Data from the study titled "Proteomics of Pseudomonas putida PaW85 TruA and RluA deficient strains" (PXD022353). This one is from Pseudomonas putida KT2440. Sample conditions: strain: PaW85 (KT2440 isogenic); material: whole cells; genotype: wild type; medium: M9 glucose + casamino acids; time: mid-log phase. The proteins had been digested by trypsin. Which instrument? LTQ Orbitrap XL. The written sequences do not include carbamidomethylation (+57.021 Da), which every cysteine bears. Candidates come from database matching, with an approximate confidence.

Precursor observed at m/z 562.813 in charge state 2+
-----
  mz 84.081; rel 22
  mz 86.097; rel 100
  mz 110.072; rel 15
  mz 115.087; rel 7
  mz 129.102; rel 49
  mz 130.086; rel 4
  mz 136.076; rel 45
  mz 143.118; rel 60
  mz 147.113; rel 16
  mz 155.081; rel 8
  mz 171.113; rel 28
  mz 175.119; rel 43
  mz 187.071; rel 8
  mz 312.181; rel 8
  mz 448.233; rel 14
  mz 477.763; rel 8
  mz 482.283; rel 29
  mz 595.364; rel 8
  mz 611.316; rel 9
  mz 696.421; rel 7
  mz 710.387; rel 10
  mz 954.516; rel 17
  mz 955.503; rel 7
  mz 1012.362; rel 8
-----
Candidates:
1. GLSGNTIGLHR	99%
Chemical formula: C47H81N17O15; Bond coverage: 6 of 10; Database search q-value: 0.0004; Protein: Putative beta-barrel assembly-enhancing protease (PP_1232, Q88NH7); Residues: 412-422; Organism: Pseudomonas putida; Neutral mass: 1123.611 Da; Residues whose order the peaks leave open: G1-L2, S3-N5, G8-L9
Labelled peaks:
* 86.097 = immonium L/I
* 143.118 = a2
* 175.119 = y1
* 482.283 = y4
* 171.113 = b2
* 954.516 = y9
* 110.072 = immonium H
* 595.364 = y5
* 477.763 = y9(2+)
* 312.181 = y2
* 696.421 = y6